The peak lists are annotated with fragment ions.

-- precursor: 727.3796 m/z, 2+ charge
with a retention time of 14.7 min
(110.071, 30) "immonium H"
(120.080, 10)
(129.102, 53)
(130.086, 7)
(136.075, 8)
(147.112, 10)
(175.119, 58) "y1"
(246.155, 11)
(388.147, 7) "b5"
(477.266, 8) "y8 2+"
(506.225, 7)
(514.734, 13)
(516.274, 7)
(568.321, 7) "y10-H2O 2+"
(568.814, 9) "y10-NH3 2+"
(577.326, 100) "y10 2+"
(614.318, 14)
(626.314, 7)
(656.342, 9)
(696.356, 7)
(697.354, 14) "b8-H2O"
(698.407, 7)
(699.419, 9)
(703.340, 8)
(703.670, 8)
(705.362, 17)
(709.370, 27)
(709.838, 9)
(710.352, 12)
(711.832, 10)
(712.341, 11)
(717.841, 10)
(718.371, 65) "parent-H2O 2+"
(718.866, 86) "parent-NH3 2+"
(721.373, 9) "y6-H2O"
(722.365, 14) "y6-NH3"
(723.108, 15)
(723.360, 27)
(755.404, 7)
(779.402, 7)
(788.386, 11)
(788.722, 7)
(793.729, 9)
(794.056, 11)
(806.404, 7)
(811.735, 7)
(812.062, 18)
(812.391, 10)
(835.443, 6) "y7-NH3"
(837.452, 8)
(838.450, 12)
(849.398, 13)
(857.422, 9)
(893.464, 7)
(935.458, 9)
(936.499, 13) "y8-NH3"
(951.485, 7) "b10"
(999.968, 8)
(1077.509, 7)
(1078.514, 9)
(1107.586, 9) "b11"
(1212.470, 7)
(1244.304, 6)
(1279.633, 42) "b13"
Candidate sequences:
* GGADSITLHVRGDR 90%
Mods: none
Formula: C59H100N22O21
Matched intensity: 48%
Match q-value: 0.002
Protein match: Pyridoxine 5'-phosphate synthase (pdxJ, B2URE7)
Position in protein: 41-54
Taxon: Akkermansia muciniphila
Observed mass: 1452.745 Da

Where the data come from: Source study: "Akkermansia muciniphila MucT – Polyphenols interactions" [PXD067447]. The analysed material came from Akkermansia muciniphila ATCC BAA-835. The peptides result from digestion with trypsin. For these measurements the instrument was Orbitrap Exploris 480 and fragmentation was done by HCD.